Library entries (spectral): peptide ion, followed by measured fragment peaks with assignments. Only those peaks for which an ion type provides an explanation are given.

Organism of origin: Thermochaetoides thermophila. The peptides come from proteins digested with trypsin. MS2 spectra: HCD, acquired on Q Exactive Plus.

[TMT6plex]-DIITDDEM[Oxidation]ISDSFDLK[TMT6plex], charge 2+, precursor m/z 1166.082
230.17 22 tag ion
345.20 25 b1
376.27 22 y1
430.28 13 a2
458.28 30 b2
489.36 49 y2
543.37 4 a3
571.36 25 b3
604.38 6 y3
654.40 2 b4-H2O
672.41 10 b4
751.45 6 y4
787.44 25 b5
838.49 26 y5
902.46 21 b6
953.51 7 y6
1003.51 4 a7
1031.51 12 b7
1040.54 15 y7
1114.54 8 b8-CH4SO
1134.09 100 precursor-CH4SO++
1153.62 5 y8
1157.08 4 precursor-H2O++
1157.58 6 precursor-H2O++ isotope
1178.54 6 b8
1227.63 5 b9-CH4SO
1236.66 5 y9-CH4SO
1429.69 9 b11-CH4SO
1480.73 6 y11-CH4SO
1544.74 3 y11
1595.75 2 y12-CH4SO
1696.81 5 y13-CH4SO
1760.81 2 y13
Confidence: 0.99

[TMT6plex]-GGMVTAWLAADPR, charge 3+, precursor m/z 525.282
157.13 1 int(LA-CO)
159.09 40 immonium W
175.12 7 y1
185.13 1 int(LA)
230.13 1 int(AW-CO)
230.17 1 tag ion
254.16 2 y2-H2O
255.14 5 y2-NH3
258.12 2 int(AW)
272.16 1 int(VTA)
272.17 100 y2
300.17 1 int(WL)
344.21 2 b2
447.26 2 a3
458.23 3 y4
475.25 14 b3
529.27 17 y5
546.33 3 a4
574.32 13 b4
642.36 13 y6
647.37 2 a5
657.36 12 b5-H2O
675.37 21 b5
718.41 5 a6
728.39 6 b6-H2O
746.41 47 b6
828.44 5 y7
899.47 2 y8
904.49 3 a7
932.48 12 b7
Confidence: 0.99

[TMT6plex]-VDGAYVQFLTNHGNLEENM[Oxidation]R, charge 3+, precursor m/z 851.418
101.07 6 immonium Q
110.07 23 immonium H
120.08 27 immonium F
136.08 15 immonium Y
175.12 8 y1
228.13 9 int(VQ)
230.17 17 tag ion
329.24 7 b1
372.20 8 y3-CH4SO
444.26 21 b2
501.24 7 y4-CH4SO
526.25 12 y9-CH4SO++
558.25 14 y9++
565.24 6 y4
572.32 34 b4
630.28 11 y5-CH4SO
707.39 9 a5
735.39 100 b5
743.37 7 y6-CH4SO
830.08 54 precursor-CH4SO+++
834.45 67 b6
845.74 14 precursor-NH3+++
857.41 15 y7-CH4SO
873.44 7 b14++
914.43 70 y8-CH4SO
921.40 6 y7
934.52 5 a7
962.51 73 b7
978.43 27 y8
994.51 6 b16++
1051.49 24 y9-CH4SO
1059.02 5 b17++
1109.58 36 b8
1115.48 10 y9
1165.53 21 y10-CH4SO
1222.67 13 b9
1229.53 7 y10
1266.58 26 y11-CH4SO
1323.71 7 b10
1330.58 8 y11
1379.66 10 y12-CH4SO
1437.75 10 b11
Confidence: 0.99